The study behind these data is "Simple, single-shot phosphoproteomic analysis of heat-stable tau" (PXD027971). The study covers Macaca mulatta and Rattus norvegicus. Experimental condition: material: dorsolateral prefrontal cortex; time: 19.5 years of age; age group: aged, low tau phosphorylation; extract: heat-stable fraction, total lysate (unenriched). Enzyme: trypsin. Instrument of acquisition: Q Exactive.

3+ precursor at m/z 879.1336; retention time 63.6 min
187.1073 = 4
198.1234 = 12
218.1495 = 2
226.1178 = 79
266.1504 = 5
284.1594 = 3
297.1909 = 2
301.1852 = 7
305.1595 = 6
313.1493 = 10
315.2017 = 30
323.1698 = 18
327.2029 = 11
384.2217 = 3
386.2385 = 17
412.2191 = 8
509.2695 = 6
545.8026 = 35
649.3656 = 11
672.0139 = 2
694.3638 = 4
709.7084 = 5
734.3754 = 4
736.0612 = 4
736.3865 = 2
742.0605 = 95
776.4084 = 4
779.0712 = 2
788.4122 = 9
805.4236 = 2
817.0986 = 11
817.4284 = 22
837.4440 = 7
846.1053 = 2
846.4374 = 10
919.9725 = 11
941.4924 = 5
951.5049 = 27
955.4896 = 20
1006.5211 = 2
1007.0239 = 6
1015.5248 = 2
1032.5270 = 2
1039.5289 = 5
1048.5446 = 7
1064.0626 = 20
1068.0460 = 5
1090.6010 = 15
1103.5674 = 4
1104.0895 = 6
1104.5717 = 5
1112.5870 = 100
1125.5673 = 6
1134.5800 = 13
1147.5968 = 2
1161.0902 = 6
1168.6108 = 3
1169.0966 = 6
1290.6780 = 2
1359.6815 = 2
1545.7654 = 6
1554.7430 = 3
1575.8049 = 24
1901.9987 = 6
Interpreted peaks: 187.1073 (b2); 198.1234 (internal PQ-CO); 218.1495 (y2); 226.1178 (internal PQ); 266.1504 (b3-H2O); 284.1594 (b3); 297.1909 (y3-H2O); 313.1493 (internal SPQ); 315.2017 (y3); 323.1698 (internal PQP); 327.2029 (internal PTK); 384.2217 (a4); 386.2385 (y4); 412.2191 (b4); 509.2695 (b5); 545.8026 (y11^2); 649.3656 (internal PPQPTK); 734.3754 (b7); 788.4122 (y16^2); 817.0986 (y24^3); 817.4284 (y24^3 M+1); 837.4440 (y9); 846.1053 (y25^3); 951.5049 (y19^2); 1006.5211 (y20-H2O^2); 1007.0239 (y20-NH3^2); 1015.5248 (y20^2); 1064.0626 (y21^2); 1090.6010 (y11); 1112.5870 (y22^2); 1125.5673 (b22^2); 1161.0902 (b23^2); 1290.6780 (y13); 1575.8049 (y16); 1901.9987 (y19)
Possible sequences:
1) VSPQPPQPTKPSTAEPRPPAGEAPAK - confident, 99%
Modifications: none; Theoretical neutral mass: 2634.3766 Da; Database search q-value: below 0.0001; Residues the ladder does not order: P8-K10, P11-T13, A14-E15, P16-R17, P18-E22, A25-K26